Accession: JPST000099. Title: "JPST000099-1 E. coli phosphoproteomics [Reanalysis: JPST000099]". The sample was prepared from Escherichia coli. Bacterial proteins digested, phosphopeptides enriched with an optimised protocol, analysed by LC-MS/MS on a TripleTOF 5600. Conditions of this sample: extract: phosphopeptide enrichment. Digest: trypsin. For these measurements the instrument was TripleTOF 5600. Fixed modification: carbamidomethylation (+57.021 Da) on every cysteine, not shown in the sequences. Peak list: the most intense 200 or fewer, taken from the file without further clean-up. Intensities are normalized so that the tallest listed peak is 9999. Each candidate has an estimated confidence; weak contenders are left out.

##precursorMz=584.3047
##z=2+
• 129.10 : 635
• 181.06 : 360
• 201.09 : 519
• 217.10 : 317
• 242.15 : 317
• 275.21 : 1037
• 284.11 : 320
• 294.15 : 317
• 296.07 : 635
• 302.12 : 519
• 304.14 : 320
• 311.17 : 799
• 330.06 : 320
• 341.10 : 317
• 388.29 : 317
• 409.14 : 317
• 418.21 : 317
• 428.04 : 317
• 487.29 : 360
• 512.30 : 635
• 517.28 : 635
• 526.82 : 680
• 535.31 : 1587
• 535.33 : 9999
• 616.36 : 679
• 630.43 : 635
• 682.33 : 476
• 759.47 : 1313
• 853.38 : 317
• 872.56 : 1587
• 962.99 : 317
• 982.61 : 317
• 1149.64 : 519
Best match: S(ph)QLEEIIKK (99%)
Chemical formula: C48H87N12O19P
Calculated monoisotopic mass: 1166.5948 Da
Mass error: +0.0 ppm
Intensity explained: 62%
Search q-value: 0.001
Protein: Universal stress protein F (uspF, P0A4P7)
Species: Escherichia coli
Neutral mass: 1166.595 Da
Order not shown by the fragments: S1-Q2, E5-I6
Annotation:
  129.10 y1-H2O
  275.21 y2
  296.07 b2
  311.17 b3-H3PO4
  388.29 y3
  535.33 prec-H3PO4^2
  630.43 y5
  759.47 y6
  872.56 y7
  982.61 y8-H2O